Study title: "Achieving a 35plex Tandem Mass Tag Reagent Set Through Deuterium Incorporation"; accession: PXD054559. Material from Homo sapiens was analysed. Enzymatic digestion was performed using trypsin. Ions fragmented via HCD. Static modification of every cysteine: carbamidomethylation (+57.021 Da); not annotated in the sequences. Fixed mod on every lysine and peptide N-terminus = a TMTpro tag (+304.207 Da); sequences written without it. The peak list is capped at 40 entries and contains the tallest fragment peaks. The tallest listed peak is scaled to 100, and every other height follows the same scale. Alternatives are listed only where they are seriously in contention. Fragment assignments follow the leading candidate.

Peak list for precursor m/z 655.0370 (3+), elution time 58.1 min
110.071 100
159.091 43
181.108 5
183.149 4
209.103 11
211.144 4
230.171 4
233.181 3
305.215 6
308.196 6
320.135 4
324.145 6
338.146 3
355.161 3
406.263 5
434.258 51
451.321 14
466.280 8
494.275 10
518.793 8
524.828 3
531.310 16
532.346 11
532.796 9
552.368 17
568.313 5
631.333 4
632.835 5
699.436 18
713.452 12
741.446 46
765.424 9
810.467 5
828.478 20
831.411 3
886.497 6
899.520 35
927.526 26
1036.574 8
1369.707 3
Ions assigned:
451.321,y1 +K
552.368,y2 +T
699.436,y3 +F
828.478,y4 +E
899.520,y5 +A
1036.574,y6 +H
518.793,y6++
765.424,y10++
434.258,b1 +E
531.310,b2 +P
741.446,b4 +PL
927.526,b5 +W
532.796,b6++ +H
568.313,b7++ +A
632.835,b8++ +E
810.467,y4-H2O
406.263,a1
713.452,a4
181.108,int HA-CO
183.149,int PL-CO
209.103,int HA
211.144,int PL
308.196,int PPL
320.135,int HAE-H2O
324.145,int WH
338.146,int HAE
494.275,int PPLW
631.333,int PPLWH
110.071,imm. H
159.091,imm. W
305.215,cleaved tag
Candidate peptides:
  EPPLWHAEFTK (firm, 99%)
PTMs: only the fixed ones
Monoisotopic mass: 1962.0860 Da
Share of listed intensity explained: 92%
Backbone bonds with an ion: 9 of 10
Measured neutral mass: 1962.089 Da
Order not fixed by the main ion series: P3-L4